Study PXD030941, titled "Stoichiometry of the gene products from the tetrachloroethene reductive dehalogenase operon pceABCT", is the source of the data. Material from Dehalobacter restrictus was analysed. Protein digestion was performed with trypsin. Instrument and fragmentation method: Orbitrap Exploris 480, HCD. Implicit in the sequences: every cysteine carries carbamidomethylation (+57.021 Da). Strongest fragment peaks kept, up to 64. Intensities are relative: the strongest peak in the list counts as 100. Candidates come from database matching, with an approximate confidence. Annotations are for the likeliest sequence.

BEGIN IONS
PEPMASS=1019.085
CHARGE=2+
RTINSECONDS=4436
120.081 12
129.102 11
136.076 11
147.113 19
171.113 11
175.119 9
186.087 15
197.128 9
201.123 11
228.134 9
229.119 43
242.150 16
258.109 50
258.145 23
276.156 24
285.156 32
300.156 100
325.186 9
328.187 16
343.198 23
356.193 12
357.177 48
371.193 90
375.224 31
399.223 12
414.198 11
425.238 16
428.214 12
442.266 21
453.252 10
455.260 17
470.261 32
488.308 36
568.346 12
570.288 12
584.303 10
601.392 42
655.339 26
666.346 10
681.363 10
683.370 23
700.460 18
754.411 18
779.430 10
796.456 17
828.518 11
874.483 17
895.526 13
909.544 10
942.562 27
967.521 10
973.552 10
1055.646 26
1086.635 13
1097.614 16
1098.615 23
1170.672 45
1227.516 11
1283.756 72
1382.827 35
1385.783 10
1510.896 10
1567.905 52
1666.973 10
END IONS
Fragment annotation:
300.156  b(3)
371.193  b(4)
1283.756  y(11)
1567.905  y(14)
258.109  int(DAA)
357.177  int(DAAV)
1170.672  y(10)
229.119  b(2)
601.392  y(5)
488.308  y(4)
1382.827  y(12)
470.261  b(5)
285.156  int(VGQ)
375.224  y(3)
942.562  y(8)
655.339  b(7)
1055.646  y(9)
276.156  y(2)
343.198  a(4)
258.145  y(2)-H2O
442.266  a(5)
147.113  y(1)
754.411  b(8)
700.460  y(6)
455.260  int(LNQV)
242.150  int(AAV)
328.187  int(VLD)
186.087  int(GQ)
356.193  int(LNQ)
171.113  int(AV)
201.123  a(2)
129.102  y(1)-H2O
828.518  y(7)
1666.973  y(15)
1510.896  y(13)
228.134  int(QV)
Proposed peptides:
* LDAAVGQVLDLNQVLLVEK 99%
Matched intensity: 76%
Bond coverage: 17 of 18
Observed mass: 2036.155 Da